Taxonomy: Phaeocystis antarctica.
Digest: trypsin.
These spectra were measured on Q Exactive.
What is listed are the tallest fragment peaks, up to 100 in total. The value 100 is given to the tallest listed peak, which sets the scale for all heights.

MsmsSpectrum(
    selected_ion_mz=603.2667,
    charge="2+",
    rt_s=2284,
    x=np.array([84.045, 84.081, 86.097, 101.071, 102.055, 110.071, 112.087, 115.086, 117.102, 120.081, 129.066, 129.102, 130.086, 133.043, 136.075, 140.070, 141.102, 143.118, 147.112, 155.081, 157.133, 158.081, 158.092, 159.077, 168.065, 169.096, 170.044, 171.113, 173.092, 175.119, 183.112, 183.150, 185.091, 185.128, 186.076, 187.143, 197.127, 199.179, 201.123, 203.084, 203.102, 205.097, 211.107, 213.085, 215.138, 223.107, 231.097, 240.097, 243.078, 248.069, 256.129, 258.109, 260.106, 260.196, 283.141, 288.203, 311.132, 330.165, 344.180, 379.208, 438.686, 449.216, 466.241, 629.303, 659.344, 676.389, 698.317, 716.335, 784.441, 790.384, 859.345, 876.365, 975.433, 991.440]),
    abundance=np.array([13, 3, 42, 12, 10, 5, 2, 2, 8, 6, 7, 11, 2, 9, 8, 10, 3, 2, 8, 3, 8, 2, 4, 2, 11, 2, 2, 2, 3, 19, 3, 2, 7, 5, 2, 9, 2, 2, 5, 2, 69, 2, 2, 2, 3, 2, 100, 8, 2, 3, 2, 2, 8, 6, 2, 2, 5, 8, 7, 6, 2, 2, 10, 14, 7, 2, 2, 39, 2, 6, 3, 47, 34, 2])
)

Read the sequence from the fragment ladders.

Precursor m/z 603.2667, charge 2+, neutral mass 1204.519 Da.

The y ions, taken from the C-terminus, build up from water plus a proton (19.018):
y1 175.119: +156.101 = R
y3 379.208: +204.089 = possibly F + G
y4 466.241: +87.033 = S
y5 629.303: +163.062 = Y
y6 716.335: +87.032 = S
y7 876.365: +160.030 = C(+57.02)
y8 975.433: +99.068 = V
Delta (MH+ - last y): 230.09 = possibly E + T, or M + V

b series, reading in from the N-terminus, initial value a proton (1.007):
b2 231.097: +230.090 = possibly E + T, or M + V
b3 330.165: +99.068 = V

Partial sequence: <230.090>VC[Carbamidomethyl]SYS<204.089>R.

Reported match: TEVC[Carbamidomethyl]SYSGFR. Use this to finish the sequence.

Gap 230.090 -> TE (230.090)
Gap 204.089 -> GF (204.090)
Calculated mass 1204.518 Da; observed 1204.519 Da.

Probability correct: 99%
Fragment annotation: 175.12 (y1) | 379.21 (y3) | 466.24 (y4) | 629.30 (y5) | 716.34 (y6) | 876.37 (y7) | 438.69 (y7++) | 975.43 (y8) | 231.10 (b2) | 330.17 (b3) | 158.09 (y1-NH3) | 449.22 (y4-NH3) | 698.32 (y6-H2O) | 859.35 (y7-NH3) | 213.09 (b2-H2O) | 203.10 (a2) | 205.10 (internal GF) | 248.07 (internal C[Carbamidomethyl]S) | 260.11 (internal VC[Carbamidomethyl]) | 84.05 (immonium E-H2O) | 102.06 (immonium E) | 112.09 (immonium R-NH3) | 120.08 (immonium F) | 133.04 (immonium C(cam)) | 136.08 (immonium Y)